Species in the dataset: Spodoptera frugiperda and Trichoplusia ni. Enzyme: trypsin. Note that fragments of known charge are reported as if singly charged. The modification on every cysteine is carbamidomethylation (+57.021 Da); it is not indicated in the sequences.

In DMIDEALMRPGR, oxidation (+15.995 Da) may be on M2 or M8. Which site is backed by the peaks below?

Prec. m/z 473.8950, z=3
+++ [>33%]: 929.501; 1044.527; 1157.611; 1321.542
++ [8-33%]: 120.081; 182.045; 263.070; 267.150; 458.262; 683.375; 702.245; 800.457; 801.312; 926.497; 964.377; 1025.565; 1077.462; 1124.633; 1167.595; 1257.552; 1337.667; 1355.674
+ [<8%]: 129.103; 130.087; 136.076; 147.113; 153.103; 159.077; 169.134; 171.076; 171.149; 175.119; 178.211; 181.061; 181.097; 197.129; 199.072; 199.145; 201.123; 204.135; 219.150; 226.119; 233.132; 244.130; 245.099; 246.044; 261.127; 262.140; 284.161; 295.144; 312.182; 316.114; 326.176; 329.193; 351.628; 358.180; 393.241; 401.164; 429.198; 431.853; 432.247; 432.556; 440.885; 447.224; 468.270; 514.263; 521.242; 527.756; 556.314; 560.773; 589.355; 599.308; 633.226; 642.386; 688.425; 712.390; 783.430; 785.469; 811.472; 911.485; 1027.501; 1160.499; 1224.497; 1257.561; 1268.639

Site: M2. Peptide: DM[+15.9949]IDEALMRPGR. The signal assigned to y8 at 929.501, y9 at 1044.527 and y10 at 1157.611 is compatible with M2 and not with M8.

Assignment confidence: confident
Peak labels:
m/z 1157.611: y10
m/z 1044.527: y9
m/z 929.501: y8
m/z 800.457: y7
m/z 263.070: b2
m/z 329.193: y3
m/z 199.072: b2-CH4SO
m/z 911.485: y8-H2O
m/z 175.119: y1
m/z 599.308: y5-NH3
m/z 712.390: y6-NH3
m/z 1027.501: y9-NH3
m/z 783.430: y7-NH3
m/z 316.114: int(DEA)
m/z 468.270: y4-NH3
m/z 429.198: int(IDEA)